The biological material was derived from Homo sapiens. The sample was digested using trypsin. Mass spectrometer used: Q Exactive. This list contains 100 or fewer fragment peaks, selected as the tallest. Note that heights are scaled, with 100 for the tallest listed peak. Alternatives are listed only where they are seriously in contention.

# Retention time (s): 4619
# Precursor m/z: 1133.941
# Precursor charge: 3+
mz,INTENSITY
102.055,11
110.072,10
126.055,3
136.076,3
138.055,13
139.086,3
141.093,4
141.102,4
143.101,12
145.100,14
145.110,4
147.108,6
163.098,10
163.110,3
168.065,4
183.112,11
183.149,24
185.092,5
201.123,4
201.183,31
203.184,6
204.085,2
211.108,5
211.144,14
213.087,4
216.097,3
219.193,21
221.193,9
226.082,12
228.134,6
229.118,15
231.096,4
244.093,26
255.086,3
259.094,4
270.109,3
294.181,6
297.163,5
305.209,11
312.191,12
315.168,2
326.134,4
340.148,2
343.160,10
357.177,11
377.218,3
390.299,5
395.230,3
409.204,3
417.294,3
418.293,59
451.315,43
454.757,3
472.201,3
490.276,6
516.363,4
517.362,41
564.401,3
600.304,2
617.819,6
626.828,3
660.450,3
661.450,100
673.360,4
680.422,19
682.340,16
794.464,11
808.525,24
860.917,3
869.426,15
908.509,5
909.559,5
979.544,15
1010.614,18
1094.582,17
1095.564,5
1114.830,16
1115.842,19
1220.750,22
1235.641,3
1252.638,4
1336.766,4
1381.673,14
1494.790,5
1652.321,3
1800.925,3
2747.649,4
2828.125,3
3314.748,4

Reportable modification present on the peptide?
Yes. To report: an iTRAQ 8-plex tag on the N-terminus and an iTRAQ 8-plex tag on K25.

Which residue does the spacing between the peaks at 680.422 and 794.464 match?
The peaks are 114.042 apart, matching asparagine (N) with residue mass 114.043.

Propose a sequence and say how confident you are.
[+304.2054]-IVYNNADGTEINEVEVDPITTFPLK[+304.2054]
Estimated probability: 0.99

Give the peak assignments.
imm(E) 102.055
imm(Y) 136.076
internal PI-28 183.149
internal DP-28 185.092
internal EV-28 201.123
internal EV-18 211.108
internal PI 211.144
internal DP 213.087
internal NE-28 216.097
internal NE-18 226.082
internal IN 228.134
internal EV 229.118
internal TE 231.096
internal NE 244.093
internal PIT-18 294.181
whole tag 305.209
internal PIT 312.191
internal NEV 343.160
internal EIN 357.177
a1 390.299
b1 418.293
y1 451.315
internal NEVE 472.201
b2 517.362
y2 564.401
y3 661.450
b3 680.422
b4 794.464
y4 808.525
b5 908.509
y5 909.559
b6 979.544
y6 1010.614
b7 1094.582
y8 1220.750
b9 1252.638
b10 1381.673

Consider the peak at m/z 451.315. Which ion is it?
The signal at m/z 451.315 corresponds to y1, namely the last residue (K), charge 1+.